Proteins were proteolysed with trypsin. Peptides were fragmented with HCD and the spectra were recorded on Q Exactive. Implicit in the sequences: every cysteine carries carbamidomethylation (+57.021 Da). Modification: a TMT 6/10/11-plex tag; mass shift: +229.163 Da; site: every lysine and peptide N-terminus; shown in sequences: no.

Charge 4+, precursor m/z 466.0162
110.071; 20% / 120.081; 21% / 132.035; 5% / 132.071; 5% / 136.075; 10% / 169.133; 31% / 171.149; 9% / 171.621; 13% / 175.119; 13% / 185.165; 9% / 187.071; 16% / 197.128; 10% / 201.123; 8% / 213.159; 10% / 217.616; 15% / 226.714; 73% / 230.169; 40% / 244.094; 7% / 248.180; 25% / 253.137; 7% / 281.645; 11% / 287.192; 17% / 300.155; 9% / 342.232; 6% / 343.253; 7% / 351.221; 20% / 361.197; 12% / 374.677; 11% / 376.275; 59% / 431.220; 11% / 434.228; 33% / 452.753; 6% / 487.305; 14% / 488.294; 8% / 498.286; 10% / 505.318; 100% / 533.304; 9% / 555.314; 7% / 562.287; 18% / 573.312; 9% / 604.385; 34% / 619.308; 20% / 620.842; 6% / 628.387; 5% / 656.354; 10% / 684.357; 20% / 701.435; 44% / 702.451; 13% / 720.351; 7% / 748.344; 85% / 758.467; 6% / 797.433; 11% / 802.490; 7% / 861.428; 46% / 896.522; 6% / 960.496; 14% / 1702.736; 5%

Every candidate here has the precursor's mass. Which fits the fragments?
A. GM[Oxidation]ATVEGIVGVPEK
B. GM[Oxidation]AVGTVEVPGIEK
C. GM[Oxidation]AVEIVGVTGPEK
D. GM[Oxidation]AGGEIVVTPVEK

Final answer: D, GM[Oxidation]AGGEIVVTPVEK.

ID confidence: 99%
Fragment ions: 376.275 = y1 | 505.318 = y2 | 604.385 = y3 | 701.435 = y4 | 351.221 = y4(2+) | 802.490 = y5 | 287.192 = b1 | 434.228 = b2 | 562.287 = b4 | 619.308 = b5 | 748.344 = b6 | 861.428 = b7 | 960.496 = b8 | 487.305 = y2-H2O | 488.294 = y2-NH3 | 498.286 = b4-CH4SO | 555.314 = b5-CH4SO | 684.357 = b6-CH4SO | 797.433 = b7-CH4SO | 720.351 = a6 | 169.133 = int(PV-CO) | 185.165 = int(IV-CO) | 187.071 = int(GE) | 197.128 = int(PV) | 201.123 = int(VT) | 213.159 = int(IV) | 244.094 = int(GGE) | 300.155 = int(GEI) | 230.169 = whole tag | 702.451 = y4 13C